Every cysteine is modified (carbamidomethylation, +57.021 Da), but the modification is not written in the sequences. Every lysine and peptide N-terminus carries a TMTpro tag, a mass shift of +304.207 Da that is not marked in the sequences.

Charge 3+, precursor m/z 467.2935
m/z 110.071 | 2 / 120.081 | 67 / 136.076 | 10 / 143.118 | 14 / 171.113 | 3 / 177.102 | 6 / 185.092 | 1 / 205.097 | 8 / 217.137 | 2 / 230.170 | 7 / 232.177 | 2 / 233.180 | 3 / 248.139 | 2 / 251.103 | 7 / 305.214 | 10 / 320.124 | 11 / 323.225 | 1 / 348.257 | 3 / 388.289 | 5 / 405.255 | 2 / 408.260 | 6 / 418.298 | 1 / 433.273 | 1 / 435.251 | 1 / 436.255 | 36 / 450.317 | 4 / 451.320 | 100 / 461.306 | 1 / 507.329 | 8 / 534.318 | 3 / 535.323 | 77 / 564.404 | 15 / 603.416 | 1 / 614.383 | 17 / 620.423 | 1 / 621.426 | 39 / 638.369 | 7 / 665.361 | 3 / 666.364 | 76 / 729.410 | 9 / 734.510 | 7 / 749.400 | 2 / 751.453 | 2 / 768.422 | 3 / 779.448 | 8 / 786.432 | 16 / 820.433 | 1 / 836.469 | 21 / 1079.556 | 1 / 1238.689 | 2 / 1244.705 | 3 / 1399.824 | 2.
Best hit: MVMLGLK, probability 99%
Modified residues: only the fixed ones
Formula: C51[13C]14H116N10[15N]4O14S2
Observed mass: 1398.859 Da
Annotation: 451.320 is y1, 535.323 is b2, 666.364 is b3, 621.426 is y3, 436.255 is b1, 836.469 is b5, 564.404 is y2, 143.118 is internal LG-CO, 305.214 is tag ion, 507.329 is a2, 779.448 is b4, 734.510 is y4, 638.369 is a3, 408.260 is a1, 171.113 is internal LG, 751.453 is a4, 603.416 is y3-H2O

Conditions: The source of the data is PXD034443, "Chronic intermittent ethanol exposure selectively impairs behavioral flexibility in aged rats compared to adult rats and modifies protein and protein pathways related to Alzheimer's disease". The sample derives from Rattus norvegicus. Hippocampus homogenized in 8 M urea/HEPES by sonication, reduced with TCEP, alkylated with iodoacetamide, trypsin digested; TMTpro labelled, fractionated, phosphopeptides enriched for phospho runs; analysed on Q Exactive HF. Sample conditions: material: hippocampus; time: young adult (8 weeks old at start); tmt mix: ethanol gavage and water gavage rats; fraction: 3. The digestion used trypsin. The instrument in this experiment was Q Exactive HF.